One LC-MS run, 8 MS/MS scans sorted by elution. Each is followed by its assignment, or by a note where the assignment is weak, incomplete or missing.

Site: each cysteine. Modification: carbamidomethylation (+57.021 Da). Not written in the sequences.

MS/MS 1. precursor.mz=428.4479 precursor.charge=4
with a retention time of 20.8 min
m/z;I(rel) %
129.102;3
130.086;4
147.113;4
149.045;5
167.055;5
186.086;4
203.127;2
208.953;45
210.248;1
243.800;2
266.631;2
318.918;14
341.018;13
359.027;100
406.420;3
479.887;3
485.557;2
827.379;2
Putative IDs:
1. ANAHDTHHEGNHGSVK (low)
Peak labels:
y1: 147.113
y13+++: 485.557
b2: 186.086
y1-H2O: 129.102
y1-NH3: 130.086

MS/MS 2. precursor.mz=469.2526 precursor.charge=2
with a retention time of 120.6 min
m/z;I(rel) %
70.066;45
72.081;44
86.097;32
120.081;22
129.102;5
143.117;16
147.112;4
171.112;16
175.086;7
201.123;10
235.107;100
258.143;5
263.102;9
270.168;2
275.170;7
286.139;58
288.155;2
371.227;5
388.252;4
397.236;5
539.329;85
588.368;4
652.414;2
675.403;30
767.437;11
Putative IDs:
1. DFSSIIQK (high)
Elemental formula: C42H68N10O14 | Precursor error: -1.1 ppm | Bonds covered: 5 of 7
Peak labels:
y1: 147.112
y2: 275.170
y3: 388.252
y5: 588.368
y6: 675.403
b2: 263.102
y1-H2O: 129.102
y2-NH3: 258.143
y3-NH3: 371.227
a2: 235.107
internal SI: 201.123
internal SSI: 288.155
immonium L/I: 86.097
immonium F: 120.081
Likely also present: VADIPGLPR, 2+, precursor 469.28. Ions: b2 171.112, b3 286.139, y5 539.329, y6 652.414, y7 767.437

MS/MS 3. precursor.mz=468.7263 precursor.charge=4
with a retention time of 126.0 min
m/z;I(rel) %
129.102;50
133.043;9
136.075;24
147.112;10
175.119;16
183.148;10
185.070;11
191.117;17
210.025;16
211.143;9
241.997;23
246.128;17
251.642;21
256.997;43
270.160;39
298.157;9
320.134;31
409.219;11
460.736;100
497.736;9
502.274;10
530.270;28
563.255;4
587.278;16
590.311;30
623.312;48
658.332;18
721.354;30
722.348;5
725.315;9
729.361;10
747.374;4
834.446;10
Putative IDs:
1. EAHPLAGAMCLMADEKK (fairly high)
Elemental formula: C78H130N22O25S3 | Precursor error: +1.1 ppm | Bonds covered: 5 of 16
Peak labels:
y1: 147.112
y5: 590.311
y6: 721.354
y8++: 497.736
y9++: 563.255
b8: 747.374
y1-H2O: 129.102
b3-H2O: 320.134
b5-H2O: 530.270
b7-H2O: 658.332
b8-H2O: 729.361
immonium C(cam): 133.043

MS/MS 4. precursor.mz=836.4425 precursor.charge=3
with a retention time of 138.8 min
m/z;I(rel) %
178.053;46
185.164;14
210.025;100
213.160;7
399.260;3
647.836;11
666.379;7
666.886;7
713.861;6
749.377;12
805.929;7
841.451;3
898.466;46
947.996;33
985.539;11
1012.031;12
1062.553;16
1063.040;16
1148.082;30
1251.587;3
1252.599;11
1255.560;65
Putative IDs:
1. VLGNTQVNALAGIRPQGPDCATVR (fairly high)
Elemental formula: C105H179N35O34S | Precursor error: -0.7 ppm | Bonds covered: 9 of 23
Peak labels:
y13++: 713.861
y14++: 749.377
y15++: 805.929
y16++: 841.451
y17++: 898.466
y18++: 947.996
y19++: 1012.031
y20++: 1062.553
y22++: 1148.082
b2: 213.160
a2: 185.164

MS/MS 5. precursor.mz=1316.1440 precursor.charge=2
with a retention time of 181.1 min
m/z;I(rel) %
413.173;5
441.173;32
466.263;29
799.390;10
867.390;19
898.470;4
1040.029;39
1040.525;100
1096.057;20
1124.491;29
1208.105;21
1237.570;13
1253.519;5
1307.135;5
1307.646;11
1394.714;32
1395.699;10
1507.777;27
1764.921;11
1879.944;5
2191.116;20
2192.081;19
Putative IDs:
1. TDSHPTIDAADLPYHVVAFDYGVK (fairly high)
Elemental formula: C120H175N29O38 | Precursor error: +3.1 ppm | Bonds covered: 9 of 23
Peak labels:
y4: 466.263
y7: 799.390
y8: 898.470
y12: 1394.714
y13: 1507.777
y16: 1764.921
y17: 1879.944
y20: 2191.116
y20++: 1096.057
y22++: 1208.105
b4: 441.173
b8: 867.390
b11: 1124.491
b12: 1237.570
precursor-H2O++: 1307.135
precursor-NH3++: 1307.646

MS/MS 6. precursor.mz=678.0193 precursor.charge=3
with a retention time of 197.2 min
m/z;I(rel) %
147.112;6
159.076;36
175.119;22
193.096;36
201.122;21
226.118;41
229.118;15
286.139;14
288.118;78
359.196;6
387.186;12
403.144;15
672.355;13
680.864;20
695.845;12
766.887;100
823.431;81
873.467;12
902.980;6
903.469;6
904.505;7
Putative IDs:
1. TGEVLGDLDEVFKYYRK (fairly high)
Elemental formula: C93H142N22O29 | Precursor error: +2.3 ppm | Bonds covered: 7 of 16
Peak labels:
y1: 147.112
y6: 904.505
y10++: 680.864
y12++: 766.887
y13++: 823.431
b2: 159.076
b3: 288.118
b4: 387.186
internal EV-CO: 201.122
internal EV: 229.118
internal GEV: 286.139

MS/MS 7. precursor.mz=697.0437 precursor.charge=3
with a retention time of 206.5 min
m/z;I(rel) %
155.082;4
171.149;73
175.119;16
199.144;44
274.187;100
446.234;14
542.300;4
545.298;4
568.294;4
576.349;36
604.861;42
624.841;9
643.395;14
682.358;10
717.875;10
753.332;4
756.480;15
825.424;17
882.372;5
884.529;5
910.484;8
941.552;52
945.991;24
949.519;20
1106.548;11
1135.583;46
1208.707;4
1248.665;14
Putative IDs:
1. VVAGLSQWLGEGPLHVGDVR (high)
Elemental formula: C94H149N27O27 | Precursor error: -1.1 ppm | Bonds covered: 12 of 19
Peak labels:
y1: 175.119
y2: 274.187
y4: 446.234
y5: 545.298
y6: 682.358
y9: 949.519
y11: 1135.583
y11++: 568.294
y12: 1248.665
y12++: 624.841
y13++: 717.875
y15++: 825.424
y17++: 910.484
y18++: 945.991
b2: 199.144
a2: 171.149
internal GP: 155.082

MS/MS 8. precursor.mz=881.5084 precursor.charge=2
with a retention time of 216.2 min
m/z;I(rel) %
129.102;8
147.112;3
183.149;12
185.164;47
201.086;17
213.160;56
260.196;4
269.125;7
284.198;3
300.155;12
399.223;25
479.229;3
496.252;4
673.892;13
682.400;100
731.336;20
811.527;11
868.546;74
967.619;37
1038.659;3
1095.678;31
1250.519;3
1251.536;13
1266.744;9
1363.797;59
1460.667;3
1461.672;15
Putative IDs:
1. VLADPGNGAVGPVLELLK (high)
Elemental formula: C80H136N20O24 | Precursor error: -0.8 ppm | Bonds covered: 11 of 17
Peak labels:
y1: 147.112
y2: 260.196
y7: 811.527
y8: 868.546
y9: 967.619
y10: 1038.659
y11: 1095.678
y13: 1266.744
y14: 1363.797
y14++: 682.400
b2: 213.160
b3: 284.198
b4: 399.223
y1-H2O: 129.102
y14-NH3++: 673.892
a2: 185.164
internal PGN: 269.125
internal LAD: 300.155
internal PGNGAV: 496.252

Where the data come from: The sample under study is from Pseudomonas putida KT2440. Recorded for this sample: strain: PaW85 (KT2440 isogenic); material: whole cells; genotype: rluA deletion; medium: M9 glucose + casamino acids; time: mid-log phase. Protein digestion was performed with trypsin. Which instrument? LTQ Orbitrap XL.